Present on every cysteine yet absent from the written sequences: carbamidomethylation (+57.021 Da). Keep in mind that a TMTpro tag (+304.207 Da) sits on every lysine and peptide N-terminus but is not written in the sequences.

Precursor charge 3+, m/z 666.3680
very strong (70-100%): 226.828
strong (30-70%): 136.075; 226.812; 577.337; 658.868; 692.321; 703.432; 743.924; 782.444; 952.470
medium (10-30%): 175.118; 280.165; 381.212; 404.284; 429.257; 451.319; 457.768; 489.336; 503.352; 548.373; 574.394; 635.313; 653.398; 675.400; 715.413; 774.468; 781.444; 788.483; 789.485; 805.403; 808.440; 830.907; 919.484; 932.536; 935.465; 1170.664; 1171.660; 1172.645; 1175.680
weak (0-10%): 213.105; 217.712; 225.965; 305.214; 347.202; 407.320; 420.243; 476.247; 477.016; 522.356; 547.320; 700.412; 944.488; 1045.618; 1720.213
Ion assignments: 175.118 [y1 +R]; 347.202 [y3 +TA]; 476.247 [y4 +E]; 692.321 [y6 +TD]; 805.403 [y7 +L]; 952.470 [y8 +F]; 404.284 [b1 +V]; 503.352 [b2 +V]; 574.394 [b3 +A]; 703.432 [b4 +E]; 774.468 [b5 +A]; 932.536 [b7 +TG]; 1045.618 [b8 +L]; 305.214 [cleaved tag]
Peptide: VVAEATGLFLTDETAR - 50%; else VVAEATGIFLTDETAR - 50%
The sequence fits with Ile and with Leu.
Neutral mass: 1996.082 Da

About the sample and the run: The protease used was trypsin. Run on Orbitrap Fusion Lumos.